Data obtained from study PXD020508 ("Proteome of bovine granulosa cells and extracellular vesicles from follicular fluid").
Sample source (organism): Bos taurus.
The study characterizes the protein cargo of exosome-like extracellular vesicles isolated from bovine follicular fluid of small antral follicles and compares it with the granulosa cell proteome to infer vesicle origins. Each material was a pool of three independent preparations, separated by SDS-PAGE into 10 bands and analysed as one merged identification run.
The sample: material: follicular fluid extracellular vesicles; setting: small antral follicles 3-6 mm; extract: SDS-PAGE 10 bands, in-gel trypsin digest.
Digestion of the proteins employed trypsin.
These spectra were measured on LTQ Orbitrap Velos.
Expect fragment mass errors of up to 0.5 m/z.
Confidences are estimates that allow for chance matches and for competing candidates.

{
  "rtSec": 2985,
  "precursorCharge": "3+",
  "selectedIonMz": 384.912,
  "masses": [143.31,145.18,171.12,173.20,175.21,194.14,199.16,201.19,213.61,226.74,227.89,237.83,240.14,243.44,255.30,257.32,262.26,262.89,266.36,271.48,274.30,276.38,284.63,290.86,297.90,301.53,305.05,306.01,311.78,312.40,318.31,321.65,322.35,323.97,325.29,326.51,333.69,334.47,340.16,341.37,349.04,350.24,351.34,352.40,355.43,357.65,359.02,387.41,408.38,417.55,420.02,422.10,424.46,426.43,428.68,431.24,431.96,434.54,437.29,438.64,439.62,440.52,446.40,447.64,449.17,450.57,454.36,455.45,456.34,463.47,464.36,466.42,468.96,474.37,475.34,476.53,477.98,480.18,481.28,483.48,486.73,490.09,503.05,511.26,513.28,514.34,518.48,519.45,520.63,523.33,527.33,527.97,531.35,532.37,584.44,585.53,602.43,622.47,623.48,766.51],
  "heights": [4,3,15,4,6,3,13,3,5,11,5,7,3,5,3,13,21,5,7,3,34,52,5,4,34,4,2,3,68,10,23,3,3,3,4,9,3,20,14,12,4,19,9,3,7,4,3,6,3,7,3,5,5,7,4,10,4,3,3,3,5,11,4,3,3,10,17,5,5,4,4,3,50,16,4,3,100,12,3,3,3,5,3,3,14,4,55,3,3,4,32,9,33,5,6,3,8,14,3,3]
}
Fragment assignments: 171.12: a2, 175.21: y1, 199.16: b2, 274.30: y2, 276.38: b5++, 311.78: b6++, 340.16: b7++, 350.24: y7++, 387.41: y3, 440.52: b9++, 454.36: b4, 455.45: b4 iso1, 468.96: y9-H2O++, 474.37: y4, 475.34: y4 iso1, 477.98: y9++, 518.48: y10-H2O++, 527.33: y10++, 531.35: y5, 532.37: y5 iso1, 602.43: y6, 622.47: b6, 623.48: b6 iso1, 766.51: b8
Proposed sequence: VVRVPAGSLVR
Certainty: 0.99
Mods: none
Molecular formula: C51H93N17O13
Backbone bonds with an ion: 9 of 10
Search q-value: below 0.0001
Taxon: Bos taurus
Measured neutral mass: 1151.714 Da
Order not shown by the fragments: R3-V4